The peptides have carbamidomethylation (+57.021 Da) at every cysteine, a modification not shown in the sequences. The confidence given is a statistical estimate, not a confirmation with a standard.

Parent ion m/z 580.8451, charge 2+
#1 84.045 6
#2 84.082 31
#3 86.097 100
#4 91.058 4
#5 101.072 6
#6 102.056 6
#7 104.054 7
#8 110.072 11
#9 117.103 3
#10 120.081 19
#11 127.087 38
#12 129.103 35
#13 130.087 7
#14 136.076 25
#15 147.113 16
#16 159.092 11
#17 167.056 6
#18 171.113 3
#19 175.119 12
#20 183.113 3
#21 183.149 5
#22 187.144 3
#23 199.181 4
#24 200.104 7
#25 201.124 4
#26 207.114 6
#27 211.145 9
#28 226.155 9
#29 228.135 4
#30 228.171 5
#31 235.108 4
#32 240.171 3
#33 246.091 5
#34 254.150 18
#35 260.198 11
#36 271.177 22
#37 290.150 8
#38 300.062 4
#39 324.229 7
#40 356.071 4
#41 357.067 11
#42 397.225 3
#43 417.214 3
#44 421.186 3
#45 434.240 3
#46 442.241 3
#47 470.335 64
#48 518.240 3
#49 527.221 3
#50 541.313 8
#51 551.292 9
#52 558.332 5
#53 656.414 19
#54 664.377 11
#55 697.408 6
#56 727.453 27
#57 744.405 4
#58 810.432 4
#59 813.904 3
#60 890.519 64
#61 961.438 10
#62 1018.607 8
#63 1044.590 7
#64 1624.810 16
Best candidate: VK(carb)YAWPLIK, probable, 85%
PTMs: carbamylation on K2
Elemental formula: C58H89N13O12
Mass error: +0.2 ppm
Cleavages seen: 6 of 8
Organism: Enterobacter cloacae
Peak identities:
84.082 Imm-K-NH3
86.097 Imm-L/I
129.103 y1-H2O
130.087 y1-NH3
136.076 Imm-Y
147.113 y1
159.092 Imm-W
183.149 int. PL-CO
207.114 int. YA-CO
211.145 int. PL
235.108 int. YA
254.150 b2-NH3
260.198 y2
271.177 b2
324.229 int. PLI
397.225 int. WPL
417.214 b3-NH3
421.186 int. YAW
434.240 b3
442.241 b7-H2O++
470.335 y4
518.240 int. YAWP
656.414 y5
727.453 y6
890.519 y7
1044.590 y8-NH3

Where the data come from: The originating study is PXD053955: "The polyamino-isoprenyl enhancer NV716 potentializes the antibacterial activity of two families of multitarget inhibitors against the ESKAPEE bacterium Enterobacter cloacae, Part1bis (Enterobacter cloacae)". This sample is of Enterobacter cloacae origin. Recorded for this sample: strain: ATCC 23355; material: cell lysate; extract: streptavidin enrichment of click-labelled proteins. Proteolysis was carried out with trypsin. Acquired on Q Exactive Plus. Note that fragments of known charge are reported as if singly charged.